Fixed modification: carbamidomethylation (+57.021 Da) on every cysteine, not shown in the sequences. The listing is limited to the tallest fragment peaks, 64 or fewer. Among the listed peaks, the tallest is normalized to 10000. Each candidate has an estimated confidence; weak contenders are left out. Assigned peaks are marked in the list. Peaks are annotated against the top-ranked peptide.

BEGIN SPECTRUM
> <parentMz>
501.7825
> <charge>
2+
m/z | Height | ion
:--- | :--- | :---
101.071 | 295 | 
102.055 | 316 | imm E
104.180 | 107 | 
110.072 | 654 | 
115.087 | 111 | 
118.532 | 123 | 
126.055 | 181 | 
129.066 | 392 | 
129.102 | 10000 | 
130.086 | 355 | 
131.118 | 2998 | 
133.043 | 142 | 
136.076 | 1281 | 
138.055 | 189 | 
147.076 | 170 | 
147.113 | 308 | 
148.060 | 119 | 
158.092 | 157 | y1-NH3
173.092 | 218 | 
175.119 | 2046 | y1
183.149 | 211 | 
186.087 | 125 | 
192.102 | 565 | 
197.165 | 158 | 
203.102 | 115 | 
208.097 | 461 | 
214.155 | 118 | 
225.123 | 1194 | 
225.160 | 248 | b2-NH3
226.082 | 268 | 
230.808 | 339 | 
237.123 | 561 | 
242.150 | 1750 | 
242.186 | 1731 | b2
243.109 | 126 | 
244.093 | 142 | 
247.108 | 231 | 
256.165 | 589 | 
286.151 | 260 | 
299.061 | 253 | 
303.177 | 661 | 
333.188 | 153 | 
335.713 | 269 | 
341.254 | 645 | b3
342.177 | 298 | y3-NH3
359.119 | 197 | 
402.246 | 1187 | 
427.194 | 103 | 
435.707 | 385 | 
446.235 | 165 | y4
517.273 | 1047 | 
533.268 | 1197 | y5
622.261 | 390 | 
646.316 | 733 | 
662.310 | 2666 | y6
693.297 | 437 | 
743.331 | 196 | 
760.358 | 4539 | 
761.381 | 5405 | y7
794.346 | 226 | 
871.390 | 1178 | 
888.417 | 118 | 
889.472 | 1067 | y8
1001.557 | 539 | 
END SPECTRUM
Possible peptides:
* LKVESSPSR - very strong
Molecular formula: C42H75N13O15; Precursor error: -0.1 ppm; Matched intensity: 30%; Backbone bonds with an ion: 6 of 8; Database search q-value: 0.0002; From protein: Receptor-type tyrosine-protein phosphatase-like N (Ptprn, Q60673); Residues: 753-761; Species: Mus musculus; Residues the ladder does not order: S6-S8

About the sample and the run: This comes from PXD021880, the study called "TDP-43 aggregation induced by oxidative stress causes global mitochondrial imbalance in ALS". Sample origin: Mus musculus. Cleavage enzyme: trypsin. Instrument = Q Exactive HF. Peaks come from MaxQuant's processed lists, in which most multiply charged fragments are given as 1+.